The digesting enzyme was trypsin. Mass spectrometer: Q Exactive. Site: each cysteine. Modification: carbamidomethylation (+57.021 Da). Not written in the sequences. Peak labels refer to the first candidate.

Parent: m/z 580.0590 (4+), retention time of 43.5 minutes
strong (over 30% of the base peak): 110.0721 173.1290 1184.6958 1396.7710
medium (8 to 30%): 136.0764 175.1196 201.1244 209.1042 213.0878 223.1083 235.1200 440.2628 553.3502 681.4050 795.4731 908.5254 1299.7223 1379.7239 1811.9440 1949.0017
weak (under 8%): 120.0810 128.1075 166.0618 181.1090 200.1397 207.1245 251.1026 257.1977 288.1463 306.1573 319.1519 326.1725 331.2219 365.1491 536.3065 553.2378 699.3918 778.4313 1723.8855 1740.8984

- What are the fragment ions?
  175.1196 [y1 +R], 331.2219 [y2 +R], 536.3065 [y8++], 1184.6958 [y9 +L], 1299.7223 [y10 +D], 1396.7710 [y11 +P], 1740.8984 [y14 +QTD], 1811.9440 [y15 +A], 1949.0017 [y16 +H], 201.1244 [b2 +SL], 778.4313 [y6-NH3], 1723.8855 [y14-NH3], 173.1290 [a2], 181.1090 [int. HA-CO], 207.1245 [int. PH-CO], 209.1042 [int. HA], 213.0878 [int. DP], 235.1200 [int. PH], 306.1573 [int. APH], 326.1725 [int. PDL], 110.0721 [H immonium], 136.0764 [Y immonium]

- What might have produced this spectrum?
  SLAPHAQTDPDLYLHVVERR, 99%